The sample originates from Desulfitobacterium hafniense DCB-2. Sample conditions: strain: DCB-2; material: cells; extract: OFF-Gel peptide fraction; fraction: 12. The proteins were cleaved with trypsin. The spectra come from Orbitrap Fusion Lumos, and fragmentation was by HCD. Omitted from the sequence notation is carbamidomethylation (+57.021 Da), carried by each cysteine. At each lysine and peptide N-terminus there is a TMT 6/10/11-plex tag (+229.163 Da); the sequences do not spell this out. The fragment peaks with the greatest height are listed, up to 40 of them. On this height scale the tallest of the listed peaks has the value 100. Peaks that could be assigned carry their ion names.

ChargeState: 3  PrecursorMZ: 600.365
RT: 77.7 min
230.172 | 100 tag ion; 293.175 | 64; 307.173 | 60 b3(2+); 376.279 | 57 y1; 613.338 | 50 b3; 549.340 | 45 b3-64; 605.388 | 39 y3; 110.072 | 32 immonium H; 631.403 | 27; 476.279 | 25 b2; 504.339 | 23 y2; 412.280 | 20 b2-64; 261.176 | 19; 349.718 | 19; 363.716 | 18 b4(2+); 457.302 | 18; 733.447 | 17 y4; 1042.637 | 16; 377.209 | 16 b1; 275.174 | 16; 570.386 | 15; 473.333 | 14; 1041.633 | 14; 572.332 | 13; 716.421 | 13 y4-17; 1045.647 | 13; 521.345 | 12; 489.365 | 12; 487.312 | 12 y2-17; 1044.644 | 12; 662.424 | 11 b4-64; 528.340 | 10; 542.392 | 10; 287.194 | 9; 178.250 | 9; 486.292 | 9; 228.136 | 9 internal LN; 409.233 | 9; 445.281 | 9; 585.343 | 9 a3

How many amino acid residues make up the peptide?
11 residues long.

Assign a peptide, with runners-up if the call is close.
M(ox)VHILNLQTQK (99%)

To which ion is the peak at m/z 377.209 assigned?
You are looking at b1 at m/z 377.209, which corresponds to the first residue (M), charge 1+.

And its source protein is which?
Secondary thiamine-phosphate synthase enzyme (Dhaf_2595, B8FVB3), residues 1 to 11.

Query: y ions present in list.
y1, y2, y3 and y4.